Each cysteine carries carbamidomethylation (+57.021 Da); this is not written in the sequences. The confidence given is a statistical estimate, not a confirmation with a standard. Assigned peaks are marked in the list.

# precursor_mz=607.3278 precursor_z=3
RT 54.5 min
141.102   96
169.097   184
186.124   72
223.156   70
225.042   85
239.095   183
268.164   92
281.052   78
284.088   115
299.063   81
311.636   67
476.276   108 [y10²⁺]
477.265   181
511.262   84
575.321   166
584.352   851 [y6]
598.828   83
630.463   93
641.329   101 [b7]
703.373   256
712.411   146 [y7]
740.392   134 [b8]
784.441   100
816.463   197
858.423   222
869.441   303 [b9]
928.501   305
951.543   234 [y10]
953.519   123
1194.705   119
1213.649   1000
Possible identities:
#1 GESKAPAVEPAAQPALGAR - fairly confident, 90%
Chemical formula: C78H130N24O26; Precursor error: +1.5 ppm; Bonds covered: 5 of 18; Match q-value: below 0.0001

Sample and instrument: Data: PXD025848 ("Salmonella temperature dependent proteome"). The sample derives from Salmonella enterica subsp. enterica serovar Typhimurium str. 14028S. Experimental condition: strain: 14028s (NCTC 12023); genotype: wild type; material: whole cell lysate; treatment: growth temperature 20 °C; medium: LB medium. Protease: trypsin. For these measurements the instrument was Q Exactive.